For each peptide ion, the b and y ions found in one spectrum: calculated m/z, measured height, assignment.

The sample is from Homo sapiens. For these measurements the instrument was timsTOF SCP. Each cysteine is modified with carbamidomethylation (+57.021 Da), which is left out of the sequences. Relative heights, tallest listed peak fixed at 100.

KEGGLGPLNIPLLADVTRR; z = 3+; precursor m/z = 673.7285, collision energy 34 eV
[979.557, 51] = b10
[946.042, 61] = y18++
[881.520, 29] = y17++
[767.957, 82] = y14++
[739.446, 53] = y13++
[520.814, 72] = y9++
[485.272, 53] = b5
[266.172, 100] = y4++

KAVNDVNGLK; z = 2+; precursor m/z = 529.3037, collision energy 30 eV
[929.505, 46] = y9
[911.495, 43] = b9
[858.468, 78] = y8
[798.410, 54] = b8
[759.400, 74] = y7
[741.389, 61] = b7
[645.357, 64] = y6
[627.346, 67] = b6
[530.330, 95] = y5
[528.278, 39] = b5
[431.261, 100] = y4
[317.218, 78] = y3

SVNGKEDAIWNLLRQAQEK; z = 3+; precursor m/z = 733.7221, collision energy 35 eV
[1100.537, 56] = b10
[1007.029, 53] = y17++
[985.579, 7] = y8
[962.505, 67] = b17++
[921.497, 81] = y15++
[914.458, 38] = b9
[898.476, 87] = b16++
[872.495, 47] = y7
[857.450, 69] = y14++
[801.374, 60] = b8
[798.928, 53] = b14++
[792.928, 56] = y13++
[759.411, 29] = y6
[735.415, 27] = y12++
[730.337, 79] = b7
[699.896, 66] = y11++
[643.354, 94] = y10++
[615.310, 61] = b6
[607.794, 87] = b11++
[603.310, 43] = y5
[475.251, 56] = y4
[436.751, 100] = y7++
[404.214, 45] = y3
[358.172, 47] = b4
[302.158, 83] = y5++
[301.151, 47] = b3
[276.155, 51] = y2

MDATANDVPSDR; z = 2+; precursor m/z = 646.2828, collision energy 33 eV
[1160.518, 38] = y11
[1045.491, 81] = y10
[974.454, 82] = y9
[873.406, 95] = y8
[818.335, 95] = b8
[802.369, 61] = y7
[719.266, 51] = b7
[688.326, 46] = y6
[573.299, 100] = y5
[490.197, 43] = b5
[474.231, 78] = y4
[419.159, 60] = b4
[377.178, 84] = y3
[318.112, 35] = b3
[247.075, 70] = b2